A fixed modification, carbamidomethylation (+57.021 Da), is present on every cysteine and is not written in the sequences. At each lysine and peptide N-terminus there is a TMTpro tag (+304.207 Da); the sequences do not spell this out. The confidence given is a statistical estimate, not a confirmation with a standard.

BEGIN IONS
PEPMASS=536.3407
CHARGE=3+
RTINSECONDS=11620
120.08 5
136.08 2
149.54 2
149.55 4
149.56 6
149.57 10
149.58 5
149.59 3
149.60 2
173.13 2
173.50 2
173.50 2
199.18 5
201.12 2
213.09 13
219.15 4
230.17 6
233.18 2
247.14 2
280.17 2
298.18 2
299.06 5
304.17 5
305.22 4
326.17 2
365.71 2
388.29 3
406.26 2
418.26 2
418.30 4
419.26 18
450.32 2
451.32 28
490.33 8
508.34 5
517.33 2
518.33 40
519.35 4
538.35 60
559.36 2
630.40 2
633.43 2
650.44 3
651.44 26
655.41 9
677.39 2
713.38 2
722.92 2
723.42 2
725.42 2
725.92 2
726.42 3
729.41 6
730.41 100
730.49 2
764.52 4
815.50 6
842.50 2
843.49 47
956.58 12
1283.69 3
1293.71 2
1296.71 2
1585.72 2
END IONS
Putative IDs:
1. NVPDIIISK (prob. 99%)
Formula: C61[13C]14H129N13[15N]4O20
Monoisotopic mass: 1605.9951 Da
Mass error: +3.2 ppm
Share of listed intensity explained: 72%
Cleavages seen: 7 of 8
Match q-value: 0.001
Observed mass: 1606.000 Da
Order not fixed by the main ion series: P3-D4
Ion assignments: 451.32 is y1 +K; 538.35 is y2 +S; 651.44 is y3 +I; 764.52 is y4 +I; 419.26 is b1 +N; 518.33 is b2 +V; 730.41 is b4 +PD; 843.49 is b5 +I; 956.58 is b6 +I; 633.43 is y3-H2O; 713.38 is b4-NH3; 490.33 is a2; 815.50 is a5; 173.13 is IS-CO internal; 201.12 is IS internal; 213.09 is PD internal; 326.17 is PDI internal; 305.22 is intact tag

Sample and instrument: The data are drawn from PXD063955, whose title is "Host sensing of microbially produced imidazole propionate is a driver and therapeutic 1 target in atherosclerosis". The biological source of the sample is Mus musculus. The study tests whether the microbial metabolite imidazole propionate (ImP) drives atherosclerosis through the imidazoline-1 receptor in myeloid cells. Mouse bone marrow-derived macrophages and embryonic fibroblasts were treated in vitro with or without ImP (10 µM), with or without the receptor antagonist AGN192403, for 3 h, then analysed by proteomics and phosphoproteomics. Proteolysis was carried out with trypsin. Note that the data were acquired on Orbitrap Fusion with HCD fragmentation.